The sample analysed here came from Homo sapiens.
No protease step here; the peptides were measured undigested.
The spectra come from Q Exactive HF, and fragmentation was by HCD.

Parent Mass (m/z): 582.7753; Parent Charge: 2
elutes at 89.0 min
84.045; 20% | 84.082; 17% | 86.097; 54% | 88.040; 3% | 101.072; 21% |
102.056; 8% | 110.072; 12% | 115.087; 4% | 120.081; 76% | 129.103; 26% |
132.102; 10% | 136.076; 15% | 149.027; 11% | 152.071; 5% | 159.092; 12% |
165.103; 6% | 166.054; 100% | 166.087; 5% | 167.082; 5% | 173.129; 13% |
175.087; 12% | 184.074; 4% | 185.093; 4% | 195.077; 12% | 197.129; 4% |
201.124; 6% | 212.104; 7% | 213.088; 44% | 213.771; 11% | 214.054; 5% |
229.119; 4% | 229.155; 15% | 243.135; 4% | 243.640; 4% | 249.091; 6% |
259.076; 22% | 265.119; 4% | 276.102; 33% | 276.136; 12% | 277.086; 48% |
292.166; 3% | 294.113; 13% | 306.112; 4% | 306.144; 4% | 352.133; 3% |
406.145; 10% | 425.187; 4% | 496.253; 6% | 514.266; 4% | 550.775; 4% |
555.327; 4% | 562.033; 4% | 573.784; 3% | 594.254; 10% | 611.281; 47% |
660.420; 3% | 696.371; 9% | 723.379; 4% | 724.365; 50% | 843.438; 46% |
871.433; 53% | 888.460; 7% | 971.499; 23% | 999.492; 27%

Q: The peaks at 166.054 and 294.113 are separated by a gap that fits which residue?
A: Between the peaks lies a gap of 128.059, matching glutamine (Q), for which the residue mass is 128.059.

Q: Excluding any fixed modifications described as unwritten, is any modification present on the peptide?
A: Affirmative: cyclisation to pyroglutamate on the N-terminus and oxidation on M9.

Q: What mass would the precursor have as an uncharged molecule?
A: The calculation (m/z − 1.00728) × 2 returns 1163.536 Da.

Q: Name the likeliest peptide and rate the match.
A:
  (pyro)-QEVRDLFQM(ox) - secure, 99%

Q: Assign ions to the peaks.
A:
a(1): 84.045
immonium L/I: 86.097
immonium D: 88.040
immonium Q: 101.072
immonium E: 102.056
immonium F: 120.081
y(1): 166.054
int. EV-CO: 201.124
a(2): 213.088
int. EV: 229.119
y(2)-H2O: 276.102
int. FQ: 276.136
y(2)-NH3: 277.086
y(2): 294.113
b(5) 2+: 306.144
b(4): 496.253
precursor-CH4SO 2+: 550.775
b(5)-NH3: 594.254
b(5): 611.281
a(6): 696.371
b(6): 724.365
a(7): 843.438
b(7): 871.433
a(8): 971.499
b(8): 999.492

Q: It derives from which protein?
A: Uridine-cytidine kinase 2 (UCK2, Q9BZX2), residues 143 to 151.

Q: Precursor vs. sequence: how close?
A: The error is +6.8 ppm relative to the theoretical m/z of 582.7713.